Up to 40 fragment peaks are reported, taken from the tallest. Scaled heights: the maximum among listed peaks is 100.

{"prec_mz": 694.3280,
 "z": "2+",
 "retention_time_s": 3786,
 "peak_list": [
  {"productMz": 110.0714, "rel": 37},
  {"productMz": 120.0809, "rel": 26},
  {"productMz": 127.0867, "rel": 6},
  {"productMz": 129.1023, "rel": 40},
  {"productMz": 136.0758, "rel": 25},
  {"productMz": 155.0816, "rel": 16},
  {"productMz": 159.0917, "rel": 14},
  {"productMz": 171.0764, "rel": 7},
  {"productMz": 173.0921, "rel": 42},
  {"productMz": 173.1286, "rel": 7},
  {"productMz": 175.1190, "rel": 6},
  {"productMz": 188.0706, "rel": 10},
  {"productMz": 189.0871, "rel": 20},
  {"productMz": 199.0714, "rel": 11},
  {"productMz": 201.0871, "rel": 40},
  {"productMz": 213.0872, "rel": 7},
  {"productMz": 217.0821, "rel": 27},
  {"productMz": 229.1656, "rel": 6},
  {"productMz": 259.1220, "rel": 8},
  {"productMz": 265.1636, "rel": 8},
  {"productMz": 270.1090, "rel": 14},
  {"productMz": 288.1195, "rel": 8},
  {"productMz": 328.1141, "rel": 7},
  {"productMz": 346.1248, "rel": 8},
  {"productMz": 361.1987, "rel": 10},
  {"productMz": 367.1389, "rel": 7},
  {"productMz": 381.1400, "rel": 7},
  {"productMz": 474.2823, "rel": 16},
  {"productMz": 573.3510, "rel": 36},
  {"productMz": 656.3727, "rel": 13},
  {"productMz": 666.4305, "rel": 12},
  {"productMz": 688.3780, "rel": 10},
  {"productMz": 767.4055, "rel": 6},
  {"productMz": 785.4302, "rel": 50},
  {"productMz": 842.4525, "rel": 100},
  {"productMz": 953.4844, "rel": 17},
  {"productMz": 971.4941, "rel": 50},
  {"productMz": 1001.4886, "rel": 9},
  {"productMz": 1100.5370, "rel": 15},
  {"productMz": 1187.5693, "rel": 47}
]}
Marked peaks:
361.1987,y2 +RW
474.2823,y3 +L
573.3510,y4 +V
688.3780,y5 +D
785.4302,y6 +P
842.4525,y7 +G
971.4941,y8 +E
1100.5370,y9 +E
1187.5693,y10 +S
201.0871,b2 +AE
288.1195,b3 +S
953.4844,y8-H2O
270.1090,b3-H2O
173.0921,a2
127.0867,int GP-CO
155.0816,int GP
189.0871,int ES-CO
199.0714,int ES-H2O
213.0872,int PD
217.0821,int ES
328.1141,int ESE-H2O
346.1248,int ESE
159.0917,imm W
Proposed sequence: AESEEGPDVLRW
Assignment confidence: high
PTMs: none | Molecular formula: C60H90N16O22 | Calculated monoisotopic mass: 1386.6416 Da | Intensity explained: 71% | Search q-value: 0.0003 | Protein match: Protein transport protein Sec23B (SEC23B, Q15437) | Residues: 536-547 | Taxon: Homo sapiens | Precursor neutral mass: 1386.641 Da | Order taken from the database: A1-E2, R11-W12

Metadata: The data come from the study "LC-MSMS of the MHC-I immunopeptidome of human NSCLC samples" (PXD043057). The sample was obtained from Homo sapiens. No digest: the peptides were measured without adding a protease. MS instrument: orbitrap.